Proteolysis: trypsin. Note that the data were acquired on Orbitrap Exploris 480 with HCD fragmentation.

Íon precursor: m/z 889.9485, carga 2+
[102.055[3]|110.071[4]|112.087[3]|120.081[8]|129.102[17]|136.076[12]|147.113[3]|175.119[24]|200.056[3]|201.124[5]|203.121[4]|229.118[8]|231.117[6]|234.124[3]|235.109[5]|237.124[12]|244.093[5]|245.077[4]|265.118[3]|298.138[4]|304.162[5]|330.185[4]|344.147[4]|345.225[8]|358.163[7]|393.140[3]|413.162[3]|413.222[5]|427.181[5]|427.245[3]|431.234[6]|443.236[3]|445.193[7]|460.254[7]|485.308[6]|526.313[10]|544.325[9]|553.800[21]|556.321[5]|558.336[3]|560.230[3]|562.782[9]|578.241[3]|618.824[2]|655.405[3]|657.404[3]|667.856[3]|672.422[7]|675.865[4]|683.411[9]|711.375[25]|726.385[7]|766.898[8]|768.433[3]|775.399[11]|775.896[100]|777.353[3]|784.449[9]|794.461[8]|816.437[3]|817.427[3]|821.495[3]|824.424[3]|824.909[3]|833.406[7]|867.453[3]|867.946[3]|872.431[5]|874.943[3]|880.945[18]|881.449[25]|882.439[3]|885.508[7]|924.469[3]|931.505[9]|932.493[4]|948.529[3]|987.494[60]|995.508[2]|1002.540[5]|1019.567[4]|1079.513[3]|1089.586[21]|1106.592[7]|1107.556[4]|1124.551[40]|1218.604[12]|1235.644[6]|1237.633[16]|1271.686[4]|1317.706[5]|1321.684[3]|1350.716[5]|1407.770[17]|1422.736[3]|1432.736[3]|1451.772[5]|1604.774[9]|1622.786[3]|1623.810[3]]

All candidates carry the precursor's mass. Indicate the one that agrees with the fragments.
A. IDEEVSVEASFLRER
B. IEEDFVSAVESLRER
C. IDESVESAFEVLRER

IDESVESAFEVLRER, option C. Matched fragment ions of the b and y series: 11 for A, 5 for B and 17 for C.

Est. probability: 0.99
Ion assignments: imm(E) at 102.055 | imm(R-NH3) at 112.087 | imm(F) at 120.081 | y1 at 175.119 | a2 at 201.124 | b2 at 229.118 | internal DE at 245.077 | y2 at 304.162 | b3 at 358.163 | b4-H2O at 427.181 | y3-NH3 at 443.236 | b4 at 445.193 | y3 at 460.254 | y9++ at 553.800 | y4-NH3 at 556.321 | y11++ at 667.856 | y5 at 672.422 | y12++ at 711.375 | y13-H2O++ at 766.898 | y13++ at 775.896 | y14-NH3++ at 824.909 | y14++ at 833.406 | precursor-H2O++ at 880.945 | precursor-NH3++ at 881.449 | y7-NH3 at 931.505 | y7 at 948.529 | y8-NH3 at 1002.540 | y8 at 1019.567 | y9-NH3 at 1089.586 | y9 at 1106.592 | y10-NH3 at 1218.604 | y10 at 1235.644 | b14 at 1604.774